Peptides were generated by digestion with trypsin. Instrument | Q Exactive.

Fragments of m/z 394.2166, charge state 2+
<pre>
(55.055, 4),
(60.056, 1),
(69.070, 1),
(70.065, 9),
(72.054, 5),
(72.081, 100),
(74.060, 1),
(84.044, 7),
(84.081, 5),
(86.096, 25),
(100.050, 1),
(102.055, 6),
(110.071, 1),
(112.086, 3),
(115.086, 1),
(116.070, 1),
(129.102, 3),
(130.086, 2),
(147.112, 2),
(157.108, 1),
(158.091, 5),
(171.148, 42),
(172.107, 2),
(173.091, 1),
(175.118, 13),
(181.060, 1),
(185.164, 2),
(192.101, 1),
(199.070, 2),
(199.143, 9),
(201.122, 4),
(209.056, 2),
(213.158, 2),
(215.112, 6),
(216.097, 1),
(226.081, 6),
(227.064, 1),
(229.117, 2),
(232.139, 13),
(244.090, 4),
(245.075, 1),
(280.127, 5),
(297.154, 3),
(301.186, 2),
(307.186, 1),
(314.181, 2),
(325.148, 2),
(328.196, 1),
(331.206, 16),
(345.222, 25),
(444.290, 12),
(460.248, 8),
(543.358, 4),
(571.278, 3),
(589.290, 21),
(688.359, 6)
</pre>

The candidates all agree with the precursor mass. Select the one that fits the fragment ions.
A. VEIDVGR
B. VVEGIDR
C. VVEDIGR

Choose C, VVEDIGR. The matched b and y ions number 5 for A, 5 for B and 7 for C.

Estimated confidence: 99%
Fragment matches: [(175.118, "y1"), (232.139, "y2"), (345.222, "y3"), (460.248, "y4"), (589.290, "y5"), (688.359, "y6"), (199.143, "b2"), (157.108, "y1-H2O"), (158.091, "y1-NH3"), (215.112, "y2-NH3"), (328.196, "y3-NH3"), (571.278, "y5-H2O"), (171.148, "a2"), (201.122, "internal VE-CO"), (227.064, "internal ED-H2O"), (229.117, "internal VE"), (245.075, "internal ED"), (72.081, "immonium V"), (84.044, "immonium E-H2O"), (86.096, "immonium L/I"), (102.055, "immonium E"), (112.086, "immonium R-NH3")]